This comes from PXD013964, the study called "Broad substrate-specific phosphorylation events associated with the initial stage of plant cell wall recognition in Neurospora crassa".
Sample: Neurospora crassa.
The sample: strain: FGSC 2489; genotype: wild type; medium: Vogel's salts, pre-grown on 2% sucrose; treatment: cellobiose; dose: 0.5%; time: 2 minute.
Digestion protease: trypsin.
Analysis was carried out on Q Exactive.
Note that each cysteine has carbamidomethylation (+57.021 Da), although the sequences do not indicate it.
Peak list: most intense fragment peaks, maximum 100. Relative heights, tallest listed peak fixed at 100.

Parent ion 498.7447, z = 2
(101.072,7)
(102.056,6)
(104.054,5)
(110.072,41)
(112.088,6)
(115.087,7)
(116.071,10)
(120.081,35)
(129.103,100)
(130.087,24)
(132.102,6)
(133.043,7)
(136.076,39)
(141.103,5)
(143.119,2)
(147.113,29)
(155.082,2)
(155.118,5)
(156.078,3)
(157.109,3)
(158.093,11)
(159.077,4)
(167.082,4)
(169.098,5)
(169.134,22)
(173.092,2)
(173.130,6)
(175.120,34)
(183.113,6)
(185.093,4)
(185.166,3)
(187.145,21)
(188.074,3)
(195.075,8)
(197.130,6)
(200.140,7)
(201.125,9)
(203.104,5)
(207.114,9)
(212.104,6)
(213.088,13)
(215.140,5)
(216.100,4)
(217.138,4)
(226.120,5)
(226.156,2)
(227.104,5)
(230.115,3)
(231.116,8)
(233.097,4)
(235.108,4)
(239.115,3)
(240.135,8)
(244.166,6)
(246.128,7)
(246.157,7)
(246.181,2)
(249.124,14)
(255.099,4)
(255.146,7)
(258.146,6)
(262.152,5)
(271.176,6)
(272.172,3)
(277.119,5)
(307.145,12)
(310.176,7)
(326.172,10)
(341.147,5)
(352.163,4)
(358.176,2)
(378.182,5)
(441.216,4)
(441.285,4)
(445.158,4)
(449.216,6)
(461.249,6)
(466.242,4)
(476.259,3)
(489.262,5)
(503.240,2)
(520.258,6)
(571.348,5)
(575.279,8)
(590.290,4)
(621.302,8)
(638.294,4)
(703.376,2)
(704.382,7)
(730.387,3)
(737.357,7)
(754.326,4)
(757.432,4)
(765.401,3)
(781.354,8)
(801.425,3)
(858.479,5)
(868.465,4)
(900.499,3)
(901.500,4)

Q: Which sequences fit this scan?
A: EFVTAAACK (confidence 0.99)

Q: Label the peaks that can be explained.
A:
* 102.056 = a1
* 120.081 = Imm-F
* 129.103 = y1-H2O
* 130.087 = y1-NH3
* 133.043 = Imm-C(cam)
* 147.113 = y1
* 249.124 = a2
* 277.119 = b2
* 307.145 = y2
* 358.176 = b3-H2O
* 378.182 = y3
* 449.216 = y4
* 520.258 = y5
* 621.302 = y6

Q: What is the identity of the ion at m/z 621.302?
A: That's y6 at m/z 621.302, in other words the last 6 residues (TAAACK), charge 1+.

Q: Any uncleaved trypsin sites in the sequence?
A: The peptide contains none.

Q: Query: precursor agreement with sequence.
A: m/z (calc) = 498.7446; error = +0.2 ppm.